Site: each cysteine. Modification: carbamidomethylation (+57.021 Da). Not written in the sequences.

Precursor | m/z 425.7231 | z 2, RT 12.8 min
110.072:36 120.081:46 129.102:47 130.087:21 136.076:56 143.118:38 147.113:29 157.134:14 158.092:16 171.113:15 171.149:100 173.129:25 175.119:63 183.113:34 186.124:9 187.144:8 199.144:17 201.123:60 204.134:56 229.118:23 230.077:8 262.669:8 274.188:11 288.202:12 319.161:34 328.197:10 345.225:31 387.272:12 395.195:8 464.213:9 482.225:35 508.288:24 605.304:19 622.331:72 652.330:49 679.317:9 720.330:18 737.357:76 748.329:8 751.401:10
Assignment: LDNYGLR (99%)
Matched intensity: 46%
Taxon: Saccharomyces cerevisiae
Measured neutral mass: 849.432 Da
Stretches of unproven order: none
Fragment annotation: 136.076 imm(Y), 143.118 int GL-CO, 158.092 y(1)-NH3, 171.113 int GL, 175.119 y(1), 201.123 a(2), 229.118 b(2), 230.077 int DN, 288.202 y(2), 328.197 y(3)-NH3, 345.225 y(3), 508.288 y(4), 605.304 y(5)-NH3, 622.331 y(5), 720.330 y(6)-NH3, 737.357 y(6)

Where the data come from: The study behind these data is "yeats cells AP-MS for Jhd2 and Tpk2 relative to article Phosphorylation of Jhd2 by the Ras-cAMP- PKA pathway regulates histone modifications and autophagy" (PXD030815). The origin of the sample is Saccharomyces cerevisiae. Sample conditions: material: affinity-purified protein complexes from cell lysate; medium: YPD rich medium; time: grown to OD600 1.0; extract: anti-FLAG or IgG bead affinity purification, on-bead trypsin digest. Proteins were digested with trypsin. How were the spectra acquired? On Q Exactive HF, using HCD.